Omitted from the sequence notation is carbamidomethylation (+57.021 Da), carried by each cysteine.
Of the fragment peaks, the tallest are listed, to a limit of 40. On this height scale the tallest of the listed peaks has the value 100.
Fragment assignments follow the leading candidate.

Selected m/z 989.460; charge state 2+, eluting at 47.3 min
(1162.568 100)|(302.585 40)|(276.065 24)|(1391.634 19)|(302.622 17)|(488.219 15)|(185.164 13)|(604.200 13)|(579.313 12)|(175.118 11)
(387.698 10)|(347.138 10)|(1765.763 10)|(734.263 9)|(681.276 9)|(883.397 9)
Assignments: [(175.118, "y1"), (1162.568, "y9"), (1391.634, "y11"), (1765.763, "y14"), (488.219, "b4"), (185.164, "a2"), (276.065, "CD internal")]
Rank 1: VICDVNDPNGWEEFKR (90%)
PTMs: only the fixed ones
Chemical formula: C86H128N24O28S
Theoretical neutral mass: 1976.9051 Da
Source protein: Plasma membrane ATPase (ASPBRDRAFT_131155, A0A1L9UCL1)
Position in protein: 238-253

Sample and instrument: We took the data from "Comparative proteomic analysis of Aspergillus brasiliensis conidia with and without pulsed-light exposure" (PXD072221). The sample was obtained from Aspergillus brasiliensis CBS 101740. Sample conditions: strain: CBS 101740; material: conidia; treatment: untreated control; dose: 0 J/cm2. Digestion enzyme: trypsin. The instrument in this experiment was Q Exactive HF.